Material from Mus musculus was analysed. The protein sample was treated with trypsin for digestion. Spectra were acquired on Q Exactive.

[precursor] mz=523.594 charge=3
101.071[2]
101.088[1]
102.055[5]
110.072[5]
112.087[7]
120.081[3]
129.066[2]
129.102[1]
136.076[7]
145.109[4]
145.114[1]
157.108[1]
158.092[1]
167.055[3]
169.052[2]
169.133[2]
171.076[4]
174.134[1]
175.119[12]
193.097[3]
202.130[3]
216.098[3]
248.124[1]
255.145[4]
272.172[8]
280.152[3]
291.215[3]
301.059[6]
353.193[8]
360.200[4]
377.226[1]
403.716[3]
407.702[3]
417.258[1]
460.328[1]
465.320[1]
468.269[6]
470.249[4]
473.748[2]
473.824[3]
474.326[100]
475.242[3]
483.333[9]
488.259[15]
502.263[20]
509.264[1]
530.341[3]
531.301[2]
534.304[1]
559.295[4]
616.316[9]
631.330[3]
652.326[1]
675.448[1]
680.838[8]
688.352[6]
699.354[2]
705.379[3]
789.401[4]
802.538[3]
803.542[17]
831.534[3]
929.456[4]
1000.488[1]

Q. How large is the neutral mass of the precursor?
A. 1567.760 Da, the result of (m/z minus 1.00728) times 3.

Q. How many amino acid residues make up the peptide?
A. 14 amino acid residues.

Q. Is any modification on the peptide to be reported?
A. Yes, this peptide has an iTRAQ 4-plex tag on the N-terminus and oxidation on M7.

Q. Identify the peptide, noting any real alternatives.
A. [iTRAQ4plex]-GASQAGM[Oxidation]TGYGRPR [0.99]

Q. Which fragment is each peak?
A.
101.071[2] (imm. Q)
101.088[1] (unknown)
102.055[5] (unknown)
110.072[5] (unknown)
112.087[7] (imm. R-NH3)
120.081[3] (unknown)
129.066[2] (unknown)
129.102[1] (unknown)
136.076[7] (imm. Y)
145.109[4] (cleaved tag)
145.114[1] (unknown)
157.108[1] (y1-H2O)
158.092[1] (y1-NH3)
167.055[3] (unknown)
169.052[2] (unknown)
169.133[2] (unknown)
171.076[4] (unknown)
174.134[1] (a1)
175.119[12] (y1)
193.097[3] (unknown)
202.130[3] (b1)
216.098[3] (unknown)
248.124[1] (unknown)
255.145[4] (y2-NH3)
272.172[8] (y2)
280.152[3] (unknown)
291.215[3] (unknown)
301.059[6] (unknown)
353.193[8] (y6 2+)
360.200[4] (b3)
377.226[1] (unknown)
403.716[3] (y7 2+)
407.702[3] (unknown)
417.258[1] (unknown)
460.328[1] (unknown)
465.320[1] (unknown)
468.269[6] (y4-NH3)
470.249[4] (b4-H2O)
473.748[2] (unknown)
473.824[3] (unknown)
474.326[100] (unknown)
475.242[3] (unknown)
483.333[9] (unknown)
488.259[15] (b4)
502.263[20] (precursor-CH4SO 3+)
509.264[1] (unknown)
530.341[3] (unknown)
531.301[2] (a5)
534.304[1] (unknown)
559.295[4] (b5)
616.316[9] (b6)
631.330[3] (y5-NH3)
652.326[1] (unknown)
675.448[1] (unknown)
680.838[8] (unknown)
688.352[6] (y6-NH3)
699.354[2] (b7-CH4SO)
705.379[3] (y6)
789.401[4] (y7-NH3)
802.538[3] (unknown)
803.542[17] (unknown)
831.534[3] (unknown)
929.456[4] (unknown)
1000.488[1] (unknown)

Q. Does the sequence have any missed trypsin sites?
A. Missed sites: 0.

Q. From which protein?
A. Transgelin (Tagln, P37804), residues 184 to 197.